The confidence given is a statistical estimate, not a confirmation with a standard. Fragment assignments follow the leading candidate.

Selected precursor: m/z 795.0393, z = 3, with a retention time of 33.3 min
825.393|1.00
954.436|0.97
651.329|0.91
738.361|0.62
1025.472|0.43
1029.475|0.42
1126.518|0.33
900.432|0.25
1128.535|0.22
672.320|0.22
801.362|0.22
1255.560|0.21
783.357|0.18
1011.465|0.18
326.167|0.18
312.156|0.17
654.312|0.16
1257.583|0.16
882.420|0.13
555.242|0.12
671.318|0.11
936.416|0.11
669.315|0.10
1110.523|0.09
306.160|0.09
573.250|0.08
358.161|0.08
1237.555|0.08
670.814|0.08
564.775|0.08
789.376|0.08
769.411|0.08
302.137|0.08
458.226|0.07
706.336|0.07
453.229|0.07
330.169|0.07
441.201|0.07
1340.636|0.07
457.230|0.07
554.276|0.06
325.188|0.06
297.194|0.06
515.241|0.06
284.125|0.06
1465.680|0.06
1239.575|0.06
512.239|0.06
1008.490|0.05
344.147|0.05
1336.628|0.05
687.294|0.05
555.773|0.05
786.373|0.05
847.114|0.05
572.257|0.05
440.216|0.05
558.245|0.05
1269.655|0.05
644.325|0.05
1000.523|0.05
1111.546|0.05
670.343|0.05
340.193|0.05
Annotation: 825.393 -> y7, 954.436 -> y8, 651.329 -> y5, 738.361 -> y6, 1025.472 -> y9, 1029.475 -> b10, 1126.518 -> y10, 900.432 -> b9, 1128.535 -> b11, 672.320 -> b7, 801.362 -> b8, 1255.560 -> y11, 783.357 -> b8-H2O, 1011.465 -> b10-H2O, 326.167 -> y5²⁺, 312.156 -> int. TLD-H2O, 654.312 -> b7-H2O, 1257.583 -> b12, 882.420 -> b9-H2O, 555.242 -> b6-H2O, 936.416 -> y8-H2O, 1110.523 -> b11-H2O, 306.160 -> y2, 573.250 -> b6, 358.161 -> int. EVE, 1237.555 -> y11-H2O, 302.137 -> int. ETA, 458.226 -> b5, 453.229 -> y3, 330.169 -> int. TLD, 457.230 -> int. VEVE, 554.276 -> y4, 325.188 -> b4-H2O, 284.125 -> int. ETA-H2O, 1239.575 -> b12-H2O, 344.147 -> int. LDD, 1336.628 -> y12-H2O, 440.216 -> b5-H2O, 644.325 -> a7
Hits:
1. AGTLDDVEVEVETAESSPTFMR	confident
Modifications: none
Theoretical neutral mass: 2382.0897 Da
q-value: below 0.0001
From protein: ATP-dependent protease ATPase subunit HslU (hslU, Q1D801)
Residues: 176-197
Protein's organism: Myxococcus xanthus
Neutral mass: 2382.096 Da
Order taken from the database: A1-D5, M21-R22

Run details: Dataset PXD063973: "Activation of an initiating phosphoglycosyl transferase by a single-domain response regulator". The material is from Myxococcus xanthus DK 1622. Conditions of this sample: strain: DK1622 background; material: cells. Protein digestion was performed with trypsin. Instrument: Orbitrap Exploris 480; fragmentation: HCD.